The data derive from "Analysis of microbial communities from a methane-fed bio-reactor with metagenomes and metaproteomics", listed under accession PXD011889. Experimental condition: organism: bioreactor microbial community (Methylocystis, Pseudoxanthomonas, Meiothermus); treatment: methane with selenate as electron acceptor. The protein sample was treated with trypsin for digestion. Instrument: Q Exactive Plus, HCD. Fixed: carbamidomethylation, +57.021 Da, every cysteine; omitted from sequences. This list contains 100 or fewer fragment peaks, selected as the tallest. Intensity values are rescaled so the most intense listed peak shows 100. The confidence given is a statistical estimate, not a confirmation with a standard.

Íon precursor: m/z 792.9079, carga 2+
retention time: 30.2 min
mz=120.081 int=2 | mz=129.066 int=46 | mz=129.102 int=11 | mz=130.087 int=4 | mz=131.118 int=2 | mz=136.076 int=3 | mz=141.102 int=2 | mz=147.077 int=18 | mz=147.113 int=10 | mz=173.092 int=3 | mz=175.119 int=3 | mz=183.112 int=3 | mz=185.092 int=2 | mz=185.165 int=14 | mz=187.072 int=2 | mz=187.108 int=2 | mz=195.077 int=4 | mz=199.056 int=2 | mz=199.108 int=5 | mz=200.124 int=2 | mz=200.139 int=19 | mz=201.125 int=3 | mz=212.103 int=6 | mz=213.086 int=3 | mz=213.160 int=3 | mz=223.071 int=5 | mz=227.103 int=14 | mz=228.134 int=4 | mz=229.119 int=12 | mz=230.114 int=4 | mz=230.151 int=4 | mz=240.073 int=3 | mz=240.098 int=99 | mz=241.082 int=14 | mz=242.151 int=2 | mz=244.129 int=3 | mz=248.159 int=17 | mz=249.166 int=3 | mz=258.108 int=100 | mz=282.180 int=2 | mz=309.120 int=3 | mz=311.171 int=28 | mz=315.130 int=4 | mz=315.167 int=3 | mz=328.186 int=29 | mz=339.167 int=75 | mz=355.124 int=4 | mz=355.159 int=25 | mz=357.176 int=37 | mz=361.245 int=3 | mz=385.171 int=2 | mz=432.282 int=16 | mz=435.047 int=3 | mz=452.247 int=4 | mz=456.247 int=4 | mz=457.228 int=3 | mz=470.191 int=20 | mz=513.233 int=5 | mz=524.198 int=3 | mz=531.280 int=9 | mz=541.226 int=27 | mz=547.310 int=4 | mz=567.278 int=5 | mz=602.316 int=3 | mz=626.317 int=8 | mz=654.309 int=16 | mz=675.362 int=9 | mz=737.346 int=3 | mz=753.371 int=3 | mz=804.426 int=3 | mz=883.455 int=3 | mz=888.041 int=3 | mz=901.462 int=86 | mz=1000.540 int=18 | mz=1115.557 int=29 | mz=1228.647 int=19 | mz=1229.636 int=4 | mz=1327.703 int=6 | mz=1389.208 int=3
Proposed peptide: EQVIDVPEQDAITK, high, 99%
PTMs: none; Chemical formula: C68H113N17O26; Theoretical neutral mass: 1583.8043 Da; Precursor error: -1.9 ppm; Bond coverage: 11 of 13; Precursor neutral mass: 1583.801 Da; Residues whose order the peaks leave open: E1-Q2, P7-E8
Assignments: {"147.113": "y1", "248.159": "y2", "361.245": "y3", "432.282": "y4", "547.310": "y5", "675.362": "y6", "901.462": "y8", "1000.540": "y9", "1115.557": "y10", "1228.647": "y11", "1327.703": "y12", "258.108": "b2", "357.176": "b3", "129.102": "y1-H2O", "130.087": "y1-NH3", "230.151": "y2-H2O", "883.455": "y8-H2O", "240.098": "b2-H2O", "241.082": "b2-NH3", "339.167": "b3-H2O", "452.247": "b4-H2O", "567.278": "b5-H2O", "230.114": "a2", "185.165": "VI-CO internal", "187.072": "DA internal", "199.108": "PE-CO internal", "200.139": "QV-CO internal", "201.125": "ID-CO internal", "213.160": "VI internal", "227.103": "PE internal", "228.134": "QV internal", "229.119": "ID internal", "315.130": "QDA internal", "328.186": "VID internal", "355.159": "PEQ internal", "456.247": "QVID internal", "470.191": "PEQD internal", "541.226": "PEQDA internal", "654.309": "PEQDAI internal"}